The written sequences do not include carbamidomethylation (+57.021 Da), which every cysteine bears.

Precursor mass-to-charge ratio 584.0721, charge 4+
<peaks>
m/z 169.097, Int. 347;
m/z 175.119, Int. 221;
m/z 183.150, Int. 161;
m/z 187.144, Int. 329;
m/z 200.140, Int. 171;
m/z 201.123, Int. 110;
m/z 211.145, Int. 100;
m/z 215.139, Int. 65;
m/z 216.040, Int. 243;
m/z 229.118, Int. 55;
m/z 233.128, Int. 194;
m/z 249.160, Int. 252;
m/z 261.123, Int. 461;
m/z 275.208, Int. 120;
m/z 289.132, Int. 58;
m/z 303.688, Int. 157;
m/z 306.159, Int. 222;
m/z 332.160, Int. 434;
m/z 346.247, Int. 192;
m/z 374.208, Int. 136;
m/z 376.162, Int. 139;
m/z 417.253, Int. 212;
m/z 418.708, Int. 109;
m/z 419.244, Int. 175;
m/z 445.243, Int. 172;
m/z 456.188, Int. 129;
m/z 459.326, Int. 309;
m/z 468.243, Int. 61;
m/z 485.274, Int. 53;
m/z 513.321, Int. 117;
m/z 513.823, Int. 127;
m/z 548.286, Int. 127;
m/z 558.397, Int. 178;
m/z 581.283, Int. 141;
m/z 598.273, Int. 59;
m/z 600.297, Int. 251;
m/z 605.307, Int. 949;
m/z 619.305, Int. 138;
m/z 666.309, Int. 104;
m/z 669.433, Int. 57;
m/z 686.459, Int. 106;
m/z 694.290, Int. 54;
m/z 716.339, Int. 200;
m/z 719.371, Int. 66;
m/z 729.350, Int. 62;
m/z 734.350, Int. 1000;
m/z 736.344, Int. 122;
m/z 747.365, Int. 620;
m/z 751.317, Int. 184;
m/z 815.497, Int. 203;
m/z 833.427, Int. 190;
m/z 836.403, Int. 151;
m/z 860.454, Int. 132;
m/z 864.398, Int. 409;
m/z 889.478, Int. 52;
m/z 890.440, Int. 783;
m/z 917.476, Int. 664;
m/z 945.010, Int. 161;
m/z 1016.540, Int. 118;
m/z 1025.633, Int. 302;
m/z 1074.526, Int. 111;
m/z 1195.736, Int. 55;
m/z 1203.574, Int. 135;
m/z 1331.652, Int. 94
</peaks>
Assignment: APYIPGWDTHGLPIEQVLAKK
Confidence in the match: 0.99
Modifications: none
Chemical formula: C110H169N27O29
Monoisotopic mass: 2332.2580 Da
Matched intensity: 24%
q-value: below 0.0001
Protein's organism: Streptococcus mutans
Measured neutral mass: 2332.259 Da
Annotation: [(169.097, "b2+"), (275.208, "y2+"), (332.160, "b3+"), (346.247, "y3+"), (374.208, "internal PYI"), (445.243, "b4+"), (456.188, "internal PGWD"), (459.326, "y4+"), (468.243, "internal PIEQ"), (513.321, "y9++"), (513.823, "y9++ 13C"), (558.397, "y5+"), (598.273, "b11++"), (669.433, "y6-NH3+"), (686.459, "y6+"), (694.290, "internal PGWDTH"), (815.497, "y7+"), (945.010, "y17++"), (1025.633, "y9+"), (1195.736, "y11+")]
Probably co-isolated: KADIGDFLGVEGEIMR/3 at m/z 583.97, with y1+ 175.119, b2+ 200.140, y2+ 306.159, y3+ 419.244, b5+ 485.274, y4+ 548.286, b6+ 600.297, y5+ 605.307, y6+ 734.350, b7+ 747.365, b8+ 860.454, y8+ 890.440, b9+ 917.476, b10+ 1016.540, b13+ 1331.652

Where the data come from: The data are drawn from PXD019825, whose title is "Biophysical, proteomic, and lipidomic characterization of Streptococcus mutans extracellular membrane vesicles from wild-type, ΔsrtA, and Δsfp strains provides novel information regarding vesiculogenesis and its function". The sample comes from Streptococcus mutans serotype C. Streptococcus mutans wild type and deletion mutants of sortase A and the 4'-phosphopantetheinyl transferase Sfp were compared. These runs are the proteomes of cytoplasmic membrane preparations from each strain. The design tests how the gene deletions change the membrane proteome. Sample details: material: cytoplasmic membrane; medium: Terleckyj defined medium; genotype: wild type. The proteins were cleaved with trypsin. Spectrometer: Q Exactive HF.